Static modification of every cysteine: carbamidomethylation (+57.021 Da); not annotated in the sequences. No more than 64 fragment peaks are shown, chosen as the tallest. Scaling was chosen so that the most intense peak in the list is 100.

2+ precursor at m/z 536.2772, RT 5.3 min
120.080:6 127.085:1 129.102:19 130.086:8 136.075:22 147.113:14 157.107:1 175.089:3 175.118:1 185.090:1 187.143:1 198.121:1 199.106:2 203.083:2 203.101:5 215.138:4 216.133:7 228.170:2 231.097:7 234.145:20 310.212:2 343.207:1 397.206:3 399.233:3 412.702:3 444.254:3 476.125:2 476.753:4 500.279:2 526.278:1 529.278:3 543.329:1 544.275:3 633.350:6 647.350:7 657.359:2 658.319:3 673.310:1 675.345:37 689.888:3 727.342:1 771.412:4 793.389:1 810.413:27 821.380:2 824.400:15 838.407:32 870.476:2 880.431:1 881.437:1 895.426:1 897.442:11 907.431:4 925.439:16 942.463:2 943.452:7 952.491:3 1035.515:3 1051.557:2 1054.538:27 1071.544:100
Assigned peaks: y1 147.113, y2 234.145, y3 397.206, y4 544.275, b3 399.233, b5 675.345, b6 838.407, b7 925.439, y1-H2O 129.102, y1-NH3 130.086, y2-H2O 216.133, b5-NH3 658.319, b6-NH3 821.380, b7-H2O 907.431, a5 647.350, a6 810.413, a7 897.442, p 1071.544, immonium F 120.080, immonium Y 136.075
Peptide: RLEEFYSK
Match confidence: 0.99
Lower-ranked matches: none in contention
Molecular formula: C49H74N12O15 | Mass error: +0.2 ppm | Cleavages seen: 5 of 7 | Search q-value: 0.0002 | Observed mass: 1070.540 Da | Residues the ladder does not order: R1-E3

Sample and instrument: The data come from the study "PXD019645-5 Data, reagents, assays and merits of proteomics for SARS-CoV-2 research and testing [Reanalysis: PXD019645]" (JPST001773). Peptides were generated by digestion with trypsin. These spectra were measured on Orbitrap Fusion Lumos.